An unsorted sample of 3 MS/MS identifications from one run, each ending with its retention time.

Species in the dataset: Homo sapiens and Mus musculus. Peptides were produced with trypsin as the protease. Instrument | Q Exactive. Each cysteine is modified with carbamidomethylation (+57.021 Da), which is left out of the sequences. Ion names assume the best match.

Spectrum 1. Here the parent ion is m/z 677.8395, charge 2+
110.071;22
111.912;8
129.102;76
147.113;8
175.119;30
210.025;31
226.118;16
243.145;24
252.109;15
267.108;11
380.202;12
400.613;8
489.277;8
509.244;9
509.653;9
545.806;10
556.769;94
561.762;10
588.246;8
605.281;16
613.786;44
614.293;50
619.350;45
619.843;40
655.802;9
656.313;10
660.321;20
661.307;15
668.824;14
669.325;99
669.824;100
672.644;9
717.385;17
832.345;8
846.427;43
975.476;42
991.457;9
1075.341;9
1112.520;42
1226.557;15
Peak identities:
* 175.119 = y1
* 489.277 = y4
* 717.385 = y6
* 846.427 = y7
* 975.476 = y8
* 1112.520 = y9
* 556.769 = y9^2
* 1226.557 = y10
* 613.786 = y10^2
* 243.145 = b2
* 380.202 = b3
* 509.244 = b4
* 605.281 = y10-NH3^2
* 226.118 = b2-NH3
* 668.824 = parent-H2O^2
* 669.325 = parent-NH3^2
* 252.109 = int(NH)
* 267.108 = int(HE)
* 110.071 = Imm-H
* 614.293 = y10^2 M+1
* 669.824 = parent-NH3^2 M+1
Suggested sequence: KNHEEEVNSLR [secure, 99%]
Recorded at 37.1 min

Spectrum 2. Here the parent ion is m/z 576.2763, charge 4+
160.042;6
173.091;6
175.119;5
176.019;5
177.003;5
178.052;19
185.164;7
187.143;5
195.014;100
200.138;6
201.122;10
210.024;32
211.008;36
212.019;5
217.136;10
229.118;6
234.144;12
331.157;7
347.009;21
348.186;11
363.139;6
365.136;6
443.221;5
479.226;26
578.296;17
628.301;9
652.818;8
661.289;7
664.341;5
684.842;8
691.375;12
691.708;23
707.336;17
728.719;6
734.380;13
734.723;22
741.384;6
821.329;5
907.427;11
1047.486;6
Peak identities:
* 234.144 = y2
* 348.186 = y3
* 479.226 = y4
* 578.296 = y5
* 707.336 = y6
* 628.301 = y10^2
* 684.842 = y11^2
* 741.384 = y12^2
* 200.138 = b2
* 443.221 = b4
* 661.289 = b6
* 821.329 = b7
* 1047.486 = b9
* 652.818 = b11^2
Suggested sequence: AKQDM[Oxidation]ACLLKEYQEVMNSK [secure, 99%]
Recorded at 111.8 min

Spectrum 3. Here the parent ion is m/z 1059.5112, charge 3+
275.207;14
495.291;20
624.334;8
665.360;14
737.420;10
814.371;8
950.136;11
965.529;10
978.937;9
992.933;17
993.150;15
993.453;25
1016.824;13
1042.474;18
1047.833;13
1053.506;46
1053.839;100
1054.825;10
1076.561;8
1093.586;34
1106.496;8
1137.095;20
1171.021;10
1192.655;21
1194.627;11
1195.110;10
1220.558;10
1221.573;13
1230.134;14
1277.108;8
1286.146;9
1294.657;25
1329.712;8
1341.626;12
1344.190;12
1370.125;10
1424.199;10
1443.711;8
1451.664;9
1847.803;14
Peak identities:
* 275.207 = y2
* 495.291 = y4
* 624.334 = y5
* 737.420 = y6
* 965.529 = y8
* 1093.586 = y9
* 1192.655 = y10
* 1329.712 = y11
* 665.360 = y11^2
* 1137.095 = y20^2
* 1230.134 = y22^2
* 1294.657 = y23^2
* 1344.190 = y24^2
* 1424.199 = y25^2
* 1847.803 = b17
* 992.933 = b18^2
* 1042.474 = b19^2
* 1106.496 = b20^2
* 1171.021 = b21^2
* 1220.558 = b22^2
* 1277.108 = b23^2
* 1341.626 = b24^2
* 1370.125 = b25^2
* 1451.664 = b26^2
* 1076.561 = y9-NH3
* 1286.146 = y23-NH3^2
* 1053.506 = parent-H2O^3
* 1053.839 = parent-NH3^3
Suggested sequence: EAECVEADSGRLSSELNHVQEVLEGYKK [secure, 99%]
Recorded at 131.3 min